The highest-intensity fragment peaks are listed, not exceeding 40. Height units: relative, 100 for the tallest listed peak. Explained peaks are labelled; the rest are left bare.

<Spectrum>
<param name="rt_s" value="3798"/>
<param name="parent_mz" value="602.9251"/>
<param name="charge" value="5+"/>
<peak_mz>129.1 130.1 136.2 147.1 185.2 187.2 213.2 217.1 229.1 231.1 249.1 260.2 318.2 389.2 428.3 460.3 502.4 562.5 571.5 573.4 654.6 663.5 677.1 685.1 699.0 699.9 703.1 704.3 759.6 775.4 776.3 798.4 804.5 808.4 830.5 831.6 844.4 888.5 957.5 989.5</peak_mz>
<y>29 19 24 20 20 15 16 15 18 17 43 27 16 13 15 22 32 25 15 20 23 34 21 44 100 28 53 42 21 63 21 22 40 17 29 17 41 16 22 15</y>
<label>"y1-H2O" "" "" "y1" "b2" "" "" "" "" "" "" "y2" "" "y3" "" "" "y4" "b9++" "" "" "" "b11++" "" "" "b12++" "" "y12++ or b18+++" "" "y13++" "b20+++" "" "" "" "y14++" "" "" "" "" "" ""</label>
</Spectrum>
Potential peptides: {"LALWDRRPDTTAPLTDRQTDSVLELK": "probable"}
Modified residues: none
Chemical formula: C131H216N38O43
Precursor mass error: +0.3 ppm
Share of listed intensity explained: 42%
Bond coverage: 10 of 25
Source protein: Conserved oligomeric Golgi complex subunit 3 (COG3, Q96JB2)
Protein positions: 22-47
Organism: Homo sapiens
Neutral mass: 3009.589 Da
Residues the ladder does not order: L1-A2, L3-D9, L14-D20, S21-V22

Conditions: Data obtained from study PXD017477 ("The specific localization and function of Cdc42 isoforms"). The sample was prepared from Homo sapiens. Sample conditions: strain: HEK; material: cell lysate; extract: GFP-Trap immunoprecipitation, on-bead trypsin/LysC digest; time: 2 days after transfection. Enzyme: trypsin. The fragmentation method was HCD, and the measurements were made on Orbitrap Fusion. Fragment tolerance: 0.5 m/z.